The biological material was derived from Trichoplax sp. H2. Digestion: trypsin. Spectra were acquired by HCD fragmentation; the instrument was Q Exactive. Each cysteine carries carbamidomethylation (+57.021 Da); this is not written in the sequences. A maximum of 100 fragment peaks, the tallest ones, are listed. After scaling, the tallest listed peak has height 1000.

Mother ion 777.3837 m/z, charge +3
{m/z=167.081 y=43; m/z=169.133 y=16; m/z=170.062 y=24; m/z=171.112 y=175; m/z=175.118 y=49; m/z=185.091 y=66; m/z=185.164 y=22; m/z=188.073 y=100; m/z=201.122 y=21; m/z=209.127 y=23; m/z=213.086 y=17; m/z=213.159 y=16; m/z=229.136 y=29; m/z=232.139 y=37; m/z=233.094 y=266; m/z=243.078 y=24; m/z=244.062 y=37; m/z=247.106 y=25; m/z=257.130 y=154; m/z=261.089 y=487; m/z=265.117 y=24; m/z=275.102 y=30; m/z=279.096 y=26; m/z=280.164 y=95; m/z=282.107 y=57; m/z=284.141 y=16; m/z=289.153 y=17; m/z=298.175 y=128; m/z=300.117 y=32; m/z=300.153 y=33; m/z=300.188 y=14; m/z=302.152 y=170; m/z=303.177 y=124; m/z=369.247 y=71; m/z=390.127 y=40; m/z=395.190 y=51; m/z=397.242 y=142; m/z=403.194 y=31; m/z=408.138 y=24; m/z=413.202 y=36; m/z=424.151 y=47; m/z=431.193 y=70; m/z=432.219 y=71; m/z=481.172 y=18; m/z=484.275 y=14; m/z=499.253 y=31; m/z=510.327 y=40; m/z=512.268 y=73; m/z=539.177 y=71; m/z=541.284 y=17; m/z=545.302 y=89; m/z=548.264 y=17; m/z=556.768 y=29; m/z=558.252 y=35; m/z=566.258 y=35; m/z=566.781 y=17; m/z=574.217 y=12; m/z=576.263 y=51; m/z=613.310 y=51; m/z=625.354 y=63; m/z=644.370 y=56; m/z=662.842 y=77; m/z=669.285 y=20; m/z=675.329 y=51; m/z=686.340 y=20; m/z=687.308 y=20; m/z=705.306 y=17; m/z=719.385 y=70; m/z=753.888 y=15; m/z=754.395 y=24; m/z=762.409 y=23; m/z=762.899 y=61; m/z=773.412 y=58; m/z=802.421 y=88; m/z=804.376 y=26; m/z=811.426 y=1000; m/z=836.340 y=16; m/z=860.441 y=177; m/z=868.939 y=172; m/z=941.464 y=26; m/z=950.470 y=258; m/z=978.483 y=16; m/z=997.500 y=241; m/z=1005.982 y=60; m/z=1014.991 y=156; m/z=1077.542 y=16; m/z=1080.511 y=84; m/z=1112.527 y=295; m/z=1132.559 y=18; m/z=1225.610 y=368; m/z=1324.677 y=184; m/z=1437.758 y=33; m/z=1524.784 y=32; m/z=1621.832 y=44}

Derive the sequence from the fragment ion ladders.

The precursor sits at m/z 777.3837 with charge 3+, so the neutral mass is 2329.129 Da.

In the y series, reading runs from the C-terminus and begins at water plus a proton (19.018):
y1 175.118: +156.100 = R
y2 232.139: +57.021 = G
y3 303.177: +71.038 = A
y4 432.219: +129.042 = E
y5 545.302: +113.083 = L/I
y6 644.370: +99.068 = V
y7 773.412: +129.042 = E
y8 860.441: +87.029 = S
y9 997.500: +137.059 = H
y10 1112.527: +115.027 = D
y11 1225.610: +113.083 = L/I
y12 1324.677: +99.067 = V
y13 1437.758: +113.081 = L/I
y14 1524.784: +87.026 = S
y15 1621.832: +97.048 = P
Last y -> MH+ (whole peptide): 708.30 = a gap, left open

b fragments, read from the N-terminus, starting with one proton (1.007):
b2 171.112: +170.105 = possibly A + V, or G + L/I (order not shown)
b3 302.152: +131.040 = M
b4 431.193: +129.041 = E

Across the two ladders, b 431.193 to the complement of y 1621.832: 278.12 = possibly F + M (order not shown)

Reading, N- to C-terminus: <gap 170.105>ME<gap 278.12>PSLVLDHSEVLEAGR (unresolved stretches are given as masses). L stands for leucine or isoleucine, which have the same mass.

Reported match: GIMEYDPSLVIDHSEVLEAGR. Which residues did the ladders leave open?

GI weighs 170.106, for the gap of 170.105.
YD weighs 278.090, for the gap of 278.12.
The whole peptide comes to 2329.126 Da, against 2329.129 measured.

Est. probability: 99%
Assigned peaks: 167.081 (internal PS-H2O), 171.112 (b2), 175.118 (y1), 185.091 (internal PS), 185.164 (internal LV-CO), 201.122 (internal SL), 213.086 (internal DP), 213.159 (internal LV), 232.139 (y2), 233.094 (internal ME-CO), 243.078 (internal ME-H2O), 261.089 (internal ME), 279.096 (internal YD), 280.164 (internal PSL-H2O), 282.107 (internal DPS-H2O), 284.141 (b3-H2O), 298.175 (internal PSL), 300.117 (internal DPS), 300.188 (internal SLV), 302.152 (b3), 303.177 (y3), 390.127 (internal EYD-H2O), 397.242 (internal PSLV), 408.138 (internal EYD), 413.202 (internal DPSL), 424.151 (internal MEY), 431.193 (b4), 432.219 (y4), 499.253 (y9^2), 510.327 (internal PSLVI), 539.177 (internal MEYD), 545.302 (y5), 556.768 (y10^2), 613.310 (y11^2), 625.354 (internal PSLVID), 644.370 (y6), 662.842 (y12^2), 719.385 (y13^2), 753.888 (y14-H2O^2), 754.395 (y14-H2O^2 iso1), 762.899 (y14^2), 773.412 (y7), 802.421 (y15-H2O^2), 811.426 (y15^2), 860.441 (y8), 868.939 (y16^2), 941.464 (y17-H2O^2), 950.470 (y17^2), 997.500 (y9), 1005.982 (y18-H2O^2), 1014.991 (y18^2), 1080.511 (y19^2), 1112.527 (y10), 1225.610 (y11), 1324.677 (y12), 1437.758 (y13), 1524.784 (y14), 1621.832 (y15)